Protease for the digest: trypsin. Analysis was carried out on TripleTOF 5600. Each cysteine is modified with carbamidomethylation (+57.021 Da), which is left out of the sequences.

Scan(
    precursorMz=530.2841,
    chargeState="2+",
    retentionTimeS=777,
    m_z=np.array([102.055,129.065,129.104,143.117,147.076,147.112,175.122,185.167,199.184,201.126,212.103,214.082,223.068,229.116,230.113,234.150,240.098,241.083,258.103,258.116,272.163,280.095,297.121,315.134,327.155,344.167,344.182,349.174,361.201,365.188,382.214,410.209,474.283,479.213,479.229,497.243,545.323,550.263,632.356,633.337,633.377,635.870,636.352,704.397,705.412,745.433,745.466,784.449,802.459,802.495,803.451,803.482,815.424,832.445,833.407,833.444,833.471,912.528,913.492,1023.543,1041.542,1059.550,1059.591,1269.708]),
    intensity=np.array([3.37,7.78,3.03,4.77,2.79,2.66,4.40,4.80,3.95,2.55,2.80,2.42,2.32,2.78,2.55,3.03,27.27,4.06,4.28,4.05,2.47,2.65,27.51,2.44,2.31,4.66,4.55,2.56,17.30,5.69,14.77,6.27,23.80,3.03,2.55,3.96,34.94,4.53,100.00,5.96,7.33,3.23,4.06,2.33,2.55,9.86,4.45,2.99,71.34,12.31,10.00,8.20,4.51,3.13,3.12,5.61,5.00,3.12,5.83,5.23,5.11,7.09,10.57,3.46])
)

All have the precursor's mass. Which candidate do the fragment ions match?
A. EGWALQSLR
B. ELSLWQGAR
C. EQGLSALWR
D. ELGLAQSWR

C fits best.

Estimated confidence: 0.99
Interpreted peaks: 175.122 is y1, 361.201 is y2, 474.283 is y3, 545.323 is y4, 632.356 is y5, 745.433 is y6, 802.459 is y7, 315.134 is b3, 344.167 is y2-NH3, 784.449 is y7-H2O, 912.528 is y8-H2O, 913.492 is y8-NH3, 240.098 is b2-H2O, 241.083 is b2-NH3, 297.121 is b3-H2O, 410.209 is b4-H2O, 497.243 is b5-H2O, 102.055 is a1, 230.113 is a2, 201.126 is internal LS, 272.163 is internal LSA